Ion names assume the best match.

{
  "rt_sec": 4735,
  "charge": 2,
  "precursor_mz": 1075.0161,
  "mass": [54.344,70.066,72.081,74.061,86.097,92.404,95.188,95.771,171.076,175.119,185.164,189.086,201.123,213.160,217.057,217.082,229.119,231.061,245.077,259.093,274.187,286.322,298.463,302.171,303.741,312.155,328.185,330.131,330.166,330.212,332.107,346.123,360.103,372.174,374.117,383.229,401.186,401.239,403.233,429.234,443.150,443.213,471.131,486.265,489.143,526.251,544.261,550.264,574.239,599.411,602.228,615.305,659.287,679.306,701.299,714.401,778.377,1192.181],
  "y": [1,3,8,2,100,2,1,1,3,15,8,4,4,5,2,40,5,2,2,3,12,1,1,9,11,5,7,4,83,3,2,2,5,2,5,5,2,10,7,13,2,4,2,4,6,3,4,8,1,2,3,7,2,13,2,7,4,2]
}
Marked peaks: 175.119 [y1] | 274.187 [y2] | 403.233 [y3] | 550.264 [y4] | 679.306 [y5] | 778.377 [y6] | 217.082 [b2] | 330.166 [b3] | 429.234 [b4] | 544.261 [b5] | 659.287 [b6] | 486.265 [y4-CH4SO] | 615.305 [y5-CH4SO] | 312.155 [b3-H2O] | 526.251 [b5-H2O] | 74.061 [a1] | 189.086 [a2] | 302.171 [a3] | 401.239 [a4] | 185.164 [LV-CO internal] | 201.123 [DL-CO internal] | 213.160 [LV internal] | 229.119 [DL internal] | 231.061 [DD internal] | 245.077 [DE internal] | 259.093 [EE internal] | 328.185 [DLV internal] | 330.131 [VDD internal] | 360.103 [DDE internal] | 372.174 [EEL internal] | 374.117 [DEE internal] | 443.213 [DLVD internal] | 489.143 [DDEE internal] | 72.081 [immonium V] | 86.097 [immonium L/I]
Best match: TDLVDDEELIDLVEM(+15.99)EVR, probability 0.99
Elemental formula: C90H149N21O37S | Precursor error: +1.5 ppm | Explained intensity: 87% | Protein match: Elongation factor Tu (tuf, A0A3F3H228) | Species: Fructobacillus tropaeoli

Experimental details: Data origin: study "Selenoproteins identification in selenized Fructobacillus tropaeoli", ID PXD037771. Derived from Fructobacillus tropaeoli. Digestion protease: trypsin. Acquired on Q Exactive HF with HCD.